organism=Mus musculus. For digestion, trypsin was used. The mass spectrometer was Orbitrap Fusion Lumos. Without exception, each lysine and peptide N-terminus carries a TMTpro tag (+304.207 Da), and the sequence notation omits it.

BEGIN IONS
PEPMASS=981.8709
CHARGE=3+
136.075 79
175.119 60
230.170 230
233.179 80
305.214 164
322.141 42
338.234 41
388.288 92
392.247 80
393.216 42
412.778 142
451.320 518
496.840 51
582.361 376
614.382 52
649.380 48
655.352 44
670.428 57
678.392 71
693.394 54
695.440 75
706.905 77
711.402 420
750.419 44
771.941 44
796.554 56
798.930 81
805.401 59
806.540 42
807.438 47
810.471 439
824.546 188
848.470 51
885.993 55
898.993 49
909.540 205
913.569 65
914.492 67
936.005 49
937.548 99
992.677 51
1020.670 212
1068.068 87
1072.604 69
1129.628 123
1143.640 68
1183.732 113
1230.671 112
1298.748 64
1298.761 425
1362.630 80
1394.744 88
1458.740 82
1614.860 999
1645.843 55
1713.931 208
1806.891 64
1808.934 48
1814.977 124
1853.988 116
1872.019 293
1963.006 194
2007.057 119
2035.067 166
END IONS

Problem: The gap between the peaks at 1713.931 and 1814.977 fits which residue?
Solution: Gap 101.046: threonine (T), residue mass 101.048.

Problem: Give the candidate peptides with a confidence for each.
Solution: SKPVYDGGSDVTGYVVEMK (secure, 99%)

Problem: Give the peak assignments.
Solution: 451.320 [y1], 582.361 [y2], 711.402 [y3], 810.471 [y4], 909.540 [y5], 1072.604 [y6], 1129.628 [y7], 1230.671 [y8], 1645.843 [y13], 392.247 [b1], 824.546 [b2], 412.778 [b2 2+], 1020.670 [b4], 1183.732 [b5], 1298.761 [b6], 678.392 [b7 2+], 706.905 [b8 2+], 750.419 [b9 2+], 1614.860 [b10], 1713.931 [b11], 1814.977 [b12], 2035.067 [b14], 693.394 [y3-H2O], 806.540 [b2-H2O], 798.930 [b10-H2O 2+], 848.470 [b11-H2O 2+], 898.993 [b12-H2O 2+], 1853.988 [b13-H2O], 796.554 [a2], 992.677 [a4], 2007.057 [a14], 322.141 [TGY internal], 136.075 [imm Y], 305.214 [cleaved tag]

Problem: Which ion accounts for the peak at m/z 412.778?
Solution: m/z 412.778: b2 2+, the first 2 residues (SK), charge 2+.